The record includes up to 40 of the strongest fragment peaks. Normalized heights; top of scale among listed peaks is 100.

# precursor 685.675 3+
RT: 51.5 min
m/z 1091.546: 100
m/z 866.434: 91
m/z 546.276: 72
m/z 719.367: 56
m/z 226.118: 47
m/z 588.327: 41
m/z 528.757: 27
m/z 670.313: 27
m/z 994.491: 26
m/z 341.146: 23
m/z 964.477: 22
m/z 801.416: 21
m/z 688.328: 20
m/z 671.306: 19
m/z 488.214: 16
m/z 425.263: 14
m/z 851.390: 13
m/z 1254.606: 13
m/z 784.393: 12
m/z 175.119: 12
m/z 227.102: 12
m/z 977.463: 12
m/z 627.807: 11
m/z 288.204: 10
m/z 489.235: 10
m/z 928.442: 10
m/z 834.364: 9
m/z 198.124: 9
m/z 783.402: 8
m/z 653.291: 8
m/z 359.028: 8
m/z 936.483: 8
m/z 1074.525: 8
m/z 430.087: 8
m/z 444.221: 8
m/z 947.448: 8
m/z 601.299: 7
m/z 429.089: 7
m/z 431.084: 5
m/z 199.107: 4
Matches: {"LPENFSLYPQFMYHLR": "very high, 98%"}
Molecular formula: C98H139N23O24S
Monoisotopic mass: 2054.0084 Da
Bond coverage: 11 of 15
From protein: Protein transport protein SEC23 (NEZAVI_LOCUS3191, A0A9P0E633)
Location: 575-590
Neutral mass: 2054.003 Da
Residues the ladder does not order: L1-F5
Ions assigned:
175.119 → y1
288.204 → y2
425.263 → y3
588.327 → y4
719.367 → y5
866.434 → y6
994.491 → y7
1091.546 → y8
546.276 → y8^2
1254.606 → y9
627.807 → y9^2
601.299 → b5
688.328 → b6
801.416 → b7
964.477 → b8
977.463 → y7-NH3
489.235 → y7-NH3^2
1074.525 → y8-NH3
670.313 → b6-H2O
671.306 → b6-NH3
783.402 → b7-H2O
784.393 → b7-NH3
947.448 → b8-NH3
936.483 → a8
198.124 → int. PQ-CO
199.107 → int. PE-CO
226.118 → int. PQ
227.102 → int. PE
341.146 → int. PEN
488.214 → int. PENF

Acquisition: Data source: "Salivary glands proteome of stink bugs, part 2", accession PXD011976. Taxon: Nezara viridula. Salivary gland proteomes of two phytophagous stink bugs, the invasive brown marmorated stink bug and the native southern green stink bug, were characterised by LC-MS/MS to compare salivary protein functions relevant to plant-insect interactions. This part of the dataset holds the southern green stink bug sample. Protein cleavage by trypsin. Instrument for these spectra: Q Exactive Plus.